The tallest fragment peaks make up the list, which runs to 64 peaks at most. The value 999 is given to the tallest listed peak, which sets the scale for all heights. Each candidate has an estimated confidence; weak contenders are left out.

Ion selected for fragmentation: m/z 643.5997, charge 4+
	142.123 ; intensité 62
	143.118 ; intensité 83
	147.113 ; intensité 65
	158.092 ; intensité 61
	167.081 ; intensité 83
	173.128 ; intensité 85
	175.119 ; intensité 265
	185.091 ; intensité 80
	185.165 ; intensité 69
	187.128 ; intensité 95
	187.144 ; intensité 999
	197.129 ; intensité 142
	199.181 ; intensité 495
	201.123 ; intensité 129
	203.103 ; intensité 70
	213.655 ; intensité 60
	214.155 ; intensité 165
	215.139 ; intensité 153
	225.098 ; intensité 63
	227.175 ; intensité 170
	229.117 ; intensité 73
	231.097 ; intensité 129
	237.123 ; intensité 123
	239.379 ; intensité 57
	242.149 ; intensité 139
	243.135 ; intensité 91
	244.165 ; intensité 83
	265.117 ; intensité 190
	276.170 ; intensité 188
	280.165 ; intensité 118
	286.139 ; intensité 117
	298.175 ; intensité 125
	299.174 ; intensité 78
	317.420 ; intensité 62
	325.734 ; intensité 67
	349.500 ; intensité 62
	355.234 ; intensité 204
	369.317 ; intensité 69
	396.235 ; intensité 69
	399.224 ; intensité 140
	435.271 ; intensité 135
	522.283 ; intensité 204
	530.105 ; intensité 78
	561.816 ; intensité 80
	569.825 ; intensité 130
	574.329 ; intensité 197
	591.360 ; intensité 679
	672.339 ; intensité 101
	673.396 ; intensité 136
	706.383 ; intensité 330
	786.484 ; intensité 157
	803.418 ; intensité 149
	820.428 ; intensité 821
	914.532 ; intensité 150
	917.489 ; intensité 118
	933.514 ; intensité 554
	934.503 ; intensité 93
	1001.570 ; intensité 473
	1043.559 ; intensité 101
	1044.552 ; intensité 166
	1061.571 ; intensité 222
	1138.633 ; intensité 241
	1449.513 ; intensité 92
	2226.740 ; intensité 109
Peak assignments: y1-17 (158.092), y1 (175.119), a2 (187.144), b2-18 (197.129), b2 (215.139), y2 (276.170), b3-18 (298.175), int(NAI) (299.174), y10(2+) (569.825), y5 (574.329), y6 (673.396), y7 (786.484), b15-18(2+) (820.428), y8 (914.532), y17-18(2+) (917.489), y9 (1001.570), y10 (1138.633)
Best candidate: TITEFKDLESLGVHSQIVNAITR [0.90]
Mods: none
Matched intensity: 40%
Bond coverage: 9 of 22
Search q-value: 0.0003
Observed mass: 2570.370 Da
Order taken from the database: T1-I2, T3-V13, N19-I21

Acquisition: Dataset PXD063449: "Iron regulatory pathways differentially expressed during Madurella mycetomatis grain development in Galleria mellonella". Source species: Madurella mycetomatis. Conditions of this sample: strain: MM55; material: mycelia; treatment: iron limitation; time: 7 days; medium: iron-deplete yeast nitrogen base with glucose and glutamine, pH 6.5; extract: SDS lysate, FASP tryptic digest. Proteins were subjected to digestion with trypsin. Spectra were acquired by HCD fragmentation; the instrument was Q Exactive.